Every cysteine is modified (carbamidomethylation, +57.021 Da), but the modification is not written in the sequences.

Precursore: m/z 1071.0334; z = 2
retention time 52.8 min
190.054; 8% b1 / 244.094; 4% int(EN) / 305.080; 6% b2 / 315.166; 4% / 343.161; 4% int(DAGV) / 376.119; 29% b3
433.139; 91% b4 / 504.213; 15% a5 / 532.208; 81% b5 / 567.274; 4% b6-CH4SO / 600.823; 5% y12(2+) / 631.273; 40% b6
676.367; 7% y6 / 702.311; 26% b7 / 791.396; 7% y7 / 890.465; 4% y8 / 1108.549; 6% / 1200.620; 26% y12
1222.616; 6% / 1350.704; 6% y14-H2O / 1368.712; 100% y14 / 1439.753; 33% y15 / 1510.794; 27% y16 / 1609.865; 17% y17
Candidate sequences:
1) [Acetyl]-M[Oxidation]DAGVVAAPAPAAAVDASKENK (confidence 99%)
Formula: C90H149N25O33S
Calculated monoisotopic mass: 2140.0470 Da
Precursor error: +2.4 ppm
Cleavages seen: 12 of 21
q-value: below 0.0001
Source protein: Small ribosomal subunit protein uS7 domain-containing protein (LOC101248251, K4D2A4)
Organism: Solanum lycopersicum
Observed mass: 2140.052 Da
Stretches of unproven order: P9-A10, P11-A14, A17-K22

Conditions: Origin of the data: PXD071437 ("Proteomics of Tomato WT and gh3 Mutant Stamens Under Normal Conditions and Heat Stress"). Sample organism: Solanum lycopersicum. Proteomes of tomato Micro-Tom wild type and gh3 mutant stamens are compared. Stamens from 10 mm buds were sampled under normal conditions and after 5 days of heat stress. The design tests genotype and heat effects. Experimental condition: strain: Micro-Tom; material: stamens from 10 mm floral buds. Proteolytic enzyme: trypsin. Measurements were performed with Q Exactive as the instrument.